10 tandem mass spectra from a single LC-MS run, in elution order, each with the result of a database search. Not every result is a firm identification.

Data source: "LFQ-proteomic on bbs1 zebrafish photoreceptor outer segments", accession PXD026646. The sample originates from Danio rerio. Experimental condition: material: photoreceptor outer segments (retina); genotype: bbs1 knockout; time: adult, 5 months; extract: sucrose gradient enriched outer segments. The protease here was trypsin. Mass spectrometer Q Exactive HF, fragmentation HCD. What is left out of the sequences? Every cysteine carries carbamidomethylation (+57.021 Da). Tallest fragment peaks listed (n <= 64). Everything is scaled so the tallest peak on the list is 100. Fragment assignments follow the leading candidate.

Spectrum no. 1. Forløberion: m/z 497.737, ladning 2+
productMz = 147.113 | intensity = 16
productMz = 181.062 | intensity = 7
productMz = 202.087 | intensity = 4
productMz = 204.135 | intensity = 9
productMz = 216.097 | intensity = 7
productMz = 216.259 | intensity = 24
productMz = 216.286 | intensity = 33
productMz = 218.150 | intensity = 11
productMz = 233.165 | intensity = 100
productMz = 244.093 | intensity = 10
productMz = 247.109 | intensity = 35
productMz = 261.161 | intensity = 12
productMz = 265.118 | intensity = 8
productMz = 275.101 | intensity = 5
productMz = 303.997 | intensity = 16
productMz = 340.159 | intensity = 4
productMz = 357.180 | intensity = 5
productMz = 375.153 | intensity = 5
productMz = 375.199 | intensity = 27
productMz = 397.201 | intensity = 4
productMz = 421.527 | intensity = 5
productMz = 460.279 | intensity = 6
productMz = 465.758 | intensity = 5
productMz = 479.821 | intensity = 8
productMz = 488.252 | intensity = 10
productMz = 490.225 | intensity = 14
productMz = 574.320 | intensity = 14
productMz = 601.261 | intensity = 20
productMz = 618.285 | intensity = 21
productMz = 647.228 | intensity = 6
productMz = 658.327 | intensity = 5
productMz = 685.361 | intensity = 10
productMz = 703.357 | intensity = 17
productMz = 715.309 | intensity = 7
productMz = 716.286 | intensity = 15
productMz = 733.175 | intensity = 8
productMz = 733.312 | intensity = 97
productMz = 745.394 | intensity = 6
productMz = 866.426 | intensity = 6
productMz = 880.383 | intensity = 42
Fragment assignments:
- 147.113: y1
- 204.135: y2
- 375.199: y4
- 490.225: y5
- 618.285: y6
- 733.312: y7
- 880.383: y8
- 261.161: b2
- 715.309: y7-H2O
- 716.286: y7-NH3
- 601.261: b5-H2O
- 233.165: a2
- 216.097: internal-DQ-CO
- 244.093: internal-DQ
Candidate: LFDQDGNGK selected as M+1 (99%)

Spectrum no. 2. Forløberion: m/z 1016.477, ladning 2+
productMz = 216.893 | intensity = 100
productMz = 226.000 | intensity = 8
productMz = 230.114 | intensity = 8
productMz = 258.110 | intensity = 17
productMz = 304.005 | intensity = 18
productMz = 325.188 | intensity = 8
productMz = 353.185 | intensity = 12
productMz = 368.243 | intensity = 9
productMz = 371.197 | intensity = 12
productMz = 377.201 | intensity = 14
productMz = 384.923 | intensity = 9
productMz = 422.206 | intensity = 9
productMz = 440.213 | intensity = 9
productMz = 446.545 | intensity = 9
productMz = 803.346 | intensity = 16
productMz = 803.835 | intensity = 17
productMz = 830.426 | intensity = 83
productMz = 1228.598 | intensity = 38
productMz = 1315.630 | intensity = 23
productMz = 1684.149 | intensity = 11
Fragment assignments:
- 377.201: y3
- 830.426: y7
- 1228.598: y11
- 1315.630: y12
- 258.110: b2
- 371.197: b3
- 803.346: b7
- 353.185: b3-H2O
- 440.213: b4-H2O
- 230.114: a2
- 325.188: internal-PVQ
Candidate: EQLSEESPDSVPVQETEK selected as M+1 (90%)
Source protein: Amphiphysin isoform X1 (amph, A0A8M3AXC2); Position in protein: 1064-1081

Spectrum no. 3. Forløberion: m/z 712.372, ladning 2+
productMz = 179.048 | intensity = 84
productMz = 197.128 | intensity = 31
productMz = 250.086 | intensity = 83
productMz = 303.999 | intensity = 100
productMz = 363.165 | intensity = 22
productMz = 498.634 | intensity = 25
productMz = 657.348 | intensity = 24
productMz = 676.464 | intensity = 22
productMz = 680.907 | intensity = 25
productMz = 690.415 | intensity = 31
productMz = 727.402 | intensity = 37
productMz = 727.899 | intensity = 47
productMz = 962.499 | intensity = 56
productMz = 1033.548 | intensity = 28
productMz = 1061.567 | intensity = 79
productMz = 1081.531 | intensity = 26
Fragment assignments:
- 179.048: y1
- 250.086: y2
- 363.165: y3
- 962.499: b10
- 1061.567: b11
Candidate: VAHALENGLGVIAC (90%)
Source protein: Triosephosphate isomerase B (tpi1b, Q90XG0); Position in protein: 113-126

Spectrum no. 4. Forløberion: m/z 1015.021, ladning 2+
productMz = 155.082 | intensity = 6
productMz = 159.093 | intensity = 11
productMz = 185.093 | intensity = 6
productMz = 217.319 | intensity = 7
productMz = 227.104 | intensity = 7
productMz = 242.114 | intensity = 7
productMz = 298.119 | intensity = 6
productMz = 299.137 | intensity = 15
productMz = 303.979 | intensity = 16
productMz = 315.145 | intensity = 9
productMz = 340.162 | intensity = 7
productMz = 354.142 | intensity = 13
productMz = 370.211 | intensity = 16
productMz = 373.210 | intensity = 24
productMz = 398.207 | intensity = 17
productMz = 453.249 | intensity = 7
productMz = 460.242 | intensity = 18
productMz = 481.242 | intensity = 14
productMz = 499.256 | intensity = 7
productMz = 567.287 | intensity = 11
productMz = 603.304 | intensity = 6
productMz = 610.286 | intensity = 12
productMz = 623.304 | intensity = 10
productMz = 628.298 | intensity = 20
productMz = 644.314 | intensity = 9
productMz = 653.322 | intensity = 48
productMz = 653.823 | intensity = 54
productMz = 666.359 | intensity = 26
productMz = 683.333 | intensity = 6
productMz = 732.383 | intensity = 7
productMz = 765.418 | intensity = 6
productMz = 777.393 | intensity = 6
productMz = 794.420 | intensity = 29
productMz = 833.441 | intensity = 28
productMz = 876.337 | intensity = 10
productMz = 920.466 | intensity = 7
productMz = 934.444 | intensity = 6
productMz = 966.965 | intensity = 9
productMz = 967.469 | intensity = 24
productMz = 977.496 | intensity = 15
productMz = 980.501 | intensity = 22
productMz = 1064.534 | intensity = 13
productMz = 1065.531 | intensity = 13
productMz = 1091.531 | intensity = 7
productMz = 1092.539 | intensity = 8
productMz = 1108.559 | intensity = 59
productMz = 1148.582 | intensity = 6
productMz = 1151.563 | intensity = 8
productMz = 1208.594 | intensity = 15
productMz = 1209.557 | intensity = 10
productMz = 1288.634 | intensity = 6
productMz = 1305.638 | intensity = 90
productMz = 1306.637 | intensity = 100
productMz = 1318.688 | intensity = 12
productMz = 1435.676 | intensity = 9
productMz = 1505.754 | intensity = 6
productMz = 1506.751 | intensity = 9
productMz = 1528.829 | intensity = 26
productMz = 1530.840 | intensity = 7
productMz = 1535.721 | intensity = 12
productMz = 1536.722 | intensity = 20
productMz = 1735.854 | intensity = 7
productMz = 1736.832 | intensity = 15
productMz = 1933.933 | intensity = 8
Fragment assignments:
- 732.383: y8
- 833.441: y9
- 1148.582: y12
- 1318.688: y14
- 1528.829: y16
- 354.142: b3-H2O
Candidate: ENQQPIGLDTVTTGAGLEGK selected as M+1 (65%)

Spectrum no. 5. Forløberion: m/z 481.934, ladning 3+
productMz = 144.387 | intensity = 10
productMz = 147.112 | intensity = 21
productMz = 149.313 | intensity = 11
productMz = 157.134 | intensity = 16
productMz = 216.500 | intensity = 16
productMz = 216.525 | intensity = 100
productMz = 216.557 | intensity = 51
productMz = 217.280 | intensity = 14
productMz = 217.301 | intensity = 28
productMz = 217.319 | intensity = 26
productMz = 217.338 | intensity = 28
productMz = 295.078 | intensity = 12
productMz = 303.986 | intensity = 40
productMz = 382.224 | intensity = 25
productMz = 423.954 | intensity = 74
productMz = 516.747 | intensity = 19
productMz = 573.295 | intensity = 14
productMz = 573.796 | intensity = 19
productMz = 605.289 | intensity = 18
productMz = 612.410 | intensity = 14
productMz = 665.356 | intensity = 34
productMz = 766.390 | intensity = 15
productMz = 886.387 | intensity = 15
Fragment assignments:
- 147.112: y1
- 766.390: y6
- 516.747: y8^2
- 573.295: y9^2
- 665.356: y11^2
- 157.134: a2
- 573.796: y9^2 isotope
Candidate: IAILHENFQMVK selected as M+1 (90%)
Source protein: Dynein light intermediate chain (dync1li1, Q1LUM9); Position in protein: 316-327

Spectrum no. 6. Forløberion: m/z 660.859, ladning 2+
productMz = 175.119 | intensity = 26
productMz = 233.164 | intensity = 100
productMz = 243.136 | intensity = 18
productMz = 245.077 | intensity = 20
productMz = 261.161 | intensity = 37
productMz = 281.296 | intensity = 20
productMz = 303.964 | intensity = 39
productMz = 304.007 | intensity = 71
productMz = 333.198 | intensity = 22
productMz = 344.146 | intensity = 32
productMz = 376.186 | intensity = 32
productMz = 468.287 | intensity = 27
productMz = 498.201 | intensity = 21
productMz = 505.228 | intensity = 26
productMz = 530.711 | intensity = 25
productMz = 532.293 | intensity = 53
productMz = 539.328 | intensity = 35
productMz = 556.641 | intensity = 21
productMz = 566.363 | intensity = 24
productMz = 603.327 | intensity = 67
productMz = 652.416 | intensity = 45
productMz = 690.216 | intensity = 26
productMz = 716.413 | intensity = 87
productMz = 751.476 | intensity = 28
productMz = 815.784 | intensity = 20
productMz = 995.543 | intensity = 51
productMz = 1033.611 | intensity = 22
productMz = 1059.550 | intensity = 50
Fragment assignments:
- 175.119: y1
- 532.293: y4
- 603.327: y5
- 716.413: y6
- 1059.550: y9
- 261.161: b2
- 376.186: b3
- 505.228: b4
- 539.328: y5-CH4SO
- 652.416: y6-CH4SO
- 233.164: a2
- 245.077: internal-DE
- 344.146: internal-DEV
Candidate: FIDEVIAPIM(+15.99)R selected as M+1 (99%)
Source protein: Prenylcysteine oxidase 1-like isoform X1 (pcyox1l, A0A8M3AX62); Position in protein: 214-224

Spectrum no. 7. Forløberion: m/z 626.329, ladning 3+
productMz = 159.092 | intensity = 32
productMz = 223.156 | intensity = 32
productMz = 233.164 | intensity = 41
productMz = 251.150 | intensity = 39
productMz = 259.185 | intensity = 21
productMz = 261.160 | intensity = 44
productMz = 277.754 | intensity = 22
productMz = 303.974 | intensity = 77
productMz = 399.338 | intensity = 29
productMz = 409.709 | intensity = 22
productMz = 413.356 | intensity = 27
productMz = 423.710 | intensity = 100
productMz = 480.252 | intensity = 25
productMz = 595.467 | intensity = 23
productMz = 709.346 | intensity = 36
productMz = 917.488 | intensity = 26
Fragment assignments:
- 917.488: y7
- 251.150: b2
- 709.346: b6
- 423.710: b7^2
- 480.252: b8^2
- 223.156: a2
- 233.164: internal-LF-CO
- 261.160: internal-LF
Candidate: HLTVEEHILFYSLM(+15.99)K selected as M+1 (80%)

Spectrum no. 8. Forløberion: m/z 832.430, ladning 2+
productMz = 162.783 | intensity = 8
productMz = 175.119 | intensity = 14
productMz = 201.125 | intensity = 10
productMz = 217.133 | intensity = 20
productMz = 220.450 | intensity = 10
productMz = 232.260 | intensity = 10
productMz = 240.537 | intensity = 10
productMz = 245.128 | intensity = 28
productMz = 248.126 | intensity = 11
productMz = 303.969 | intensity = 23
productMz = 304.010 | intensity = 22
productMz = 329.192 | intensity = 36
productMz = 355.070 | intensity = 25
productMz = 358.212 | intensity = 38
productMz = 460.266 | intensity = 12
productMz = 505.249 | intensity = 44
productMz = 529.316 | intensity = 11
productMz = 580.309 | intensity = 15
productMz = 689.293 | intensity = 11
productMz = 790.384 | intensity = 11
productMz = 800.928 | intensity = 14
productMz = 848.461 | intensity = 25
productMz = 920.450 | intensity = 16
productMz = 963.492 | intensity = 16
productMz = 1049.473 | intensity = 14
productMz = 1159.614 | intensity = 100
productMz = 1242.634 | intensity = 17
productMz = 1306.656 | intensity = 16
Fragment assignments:
- 175.119: y1
- 329.192: y3
- 529.316: y5
- 848.461: y8
- 963.492: y9
- 1159.614: y11
- 580.309: y11^2
- 1306.656: y12
- 245.128: b2
- 358.212: b3
- 505.249: b4
- 217.133: a2
- 201.125: internal-SI
Candidate: PFLM(+15.99)PVDGVYSIPGR (99%)
Source protein: Elongation factor Tu (tufm, Q5BJ17); Position in protein: 252-266

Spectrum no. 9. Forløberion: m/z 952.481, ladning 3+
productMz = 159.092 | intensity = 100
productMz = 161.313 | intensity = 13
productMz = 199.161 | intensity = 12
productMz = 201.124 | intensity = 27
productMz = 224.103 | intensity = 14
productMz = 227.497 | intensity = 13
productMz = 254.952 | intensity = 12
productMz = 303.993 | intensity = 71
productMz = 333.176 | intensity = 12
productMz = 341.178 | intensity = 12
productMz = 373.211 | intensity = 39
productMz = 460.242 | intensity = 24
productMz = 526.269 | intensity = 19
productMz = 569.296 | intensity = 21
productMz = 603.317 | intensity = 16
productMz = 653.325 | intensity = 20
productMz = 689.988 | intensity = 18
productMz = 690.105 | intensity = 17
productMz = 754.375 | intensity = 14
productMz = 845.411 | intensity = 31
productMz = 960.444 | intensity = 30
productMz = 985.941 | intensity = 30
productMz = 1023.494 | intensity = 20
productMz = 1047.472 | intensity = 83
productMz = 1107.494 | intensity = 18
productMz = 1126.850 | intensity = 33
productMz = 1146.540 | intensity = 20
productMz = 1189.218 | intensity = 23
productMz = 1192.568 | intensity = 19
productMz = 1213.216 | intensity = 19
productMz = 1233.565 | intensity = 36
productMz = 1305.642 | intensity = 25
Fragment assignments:
- 603.317: y5
- 845.411: y8
- 960.444: y9
- 1047.472: y10
- 1146.540: y11
- 1233.565: y12
- 569.296: b6
- 754.375: b8
- 201.124: a2
Candidate: DLPSGVGQIQQQLSGLSVSDGNAEDIAR selected as M+1 (90%)
Source protein: Polyadenylate-binding protein-interacting protein 2B (paip2b, Q6PBS9); Position in protein: 87-114

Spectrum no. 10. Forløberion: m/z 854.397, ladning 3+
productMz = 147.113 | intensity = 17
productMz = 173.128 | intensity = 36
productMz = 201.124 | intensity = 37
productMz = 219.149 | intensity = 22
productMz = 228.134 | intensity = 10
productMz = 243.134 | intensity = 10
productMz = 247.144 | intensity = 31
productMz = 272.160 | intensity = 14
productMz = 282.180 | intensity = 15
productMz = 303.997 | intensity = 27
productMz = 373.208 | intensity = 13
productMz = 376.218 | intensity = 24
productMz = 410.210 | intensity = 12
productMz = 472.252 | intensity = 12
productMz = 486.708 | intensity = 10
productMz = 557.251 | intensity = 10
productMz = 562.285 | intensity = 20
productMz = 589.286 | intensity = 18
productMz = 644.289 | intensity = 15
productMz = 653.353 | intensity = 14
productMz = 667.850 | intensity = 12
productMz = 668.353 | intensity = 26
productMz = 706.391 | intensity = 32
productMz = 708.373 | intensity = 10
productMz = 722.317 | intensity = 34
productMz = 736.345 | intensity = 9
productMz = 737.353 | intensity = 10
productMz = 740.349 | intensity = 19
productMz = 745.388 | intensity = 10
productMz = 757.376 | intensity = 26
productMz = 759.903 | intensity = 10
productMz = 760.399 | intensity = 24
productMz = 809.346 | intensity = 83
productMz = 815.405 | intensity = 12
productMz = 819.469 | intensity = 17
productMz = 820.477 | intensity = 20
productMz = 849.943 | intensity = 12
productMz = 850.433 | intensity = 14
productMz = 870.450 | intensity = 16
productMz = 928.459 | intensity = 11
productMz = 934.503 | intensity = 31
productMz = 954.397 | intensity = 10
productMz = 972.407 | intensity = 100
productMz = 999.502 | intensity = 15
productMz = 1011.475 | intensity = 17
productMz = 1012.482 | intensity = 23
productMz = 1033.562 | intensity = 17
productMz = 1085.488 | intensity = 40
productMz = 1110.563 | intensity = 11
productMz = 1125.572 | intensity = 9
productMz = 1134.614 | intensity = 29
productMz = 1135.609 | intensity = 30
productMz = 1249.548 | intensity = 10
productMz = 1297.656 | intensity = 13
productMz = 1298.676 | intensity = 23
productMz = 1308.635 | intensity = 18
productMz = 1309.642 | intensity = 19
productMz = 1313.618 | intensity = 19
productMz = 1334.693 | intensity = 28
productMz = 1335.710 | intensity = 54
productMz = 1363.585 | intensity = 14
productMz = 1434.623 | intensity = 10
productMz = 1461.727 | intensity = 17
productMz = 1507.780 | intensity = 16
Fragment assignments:
- 147.113: y1
- 376.218: y3
- 562.285: y5
- 722.317: y6
- 809.346: y7
- 972.407: y8
- 486.708: y8^2
- 1085.488: y9
- 1363.585: y11
- 1434.623: y12
- 228.134: b2
- 644.289: b6
- 757.376: b7
- 870.450: b8
- 999.502: b9
- 1313.618: b12
- 954.397: y8-H2O
- 740.349: b7-NH3
Candidate: LNSAEEILEQADYLYSCGETQK (99%)
Source protein: Regulator of microtubule dynamics protein 1 (rmdn1, A7MBU4); Position in protein: 65-86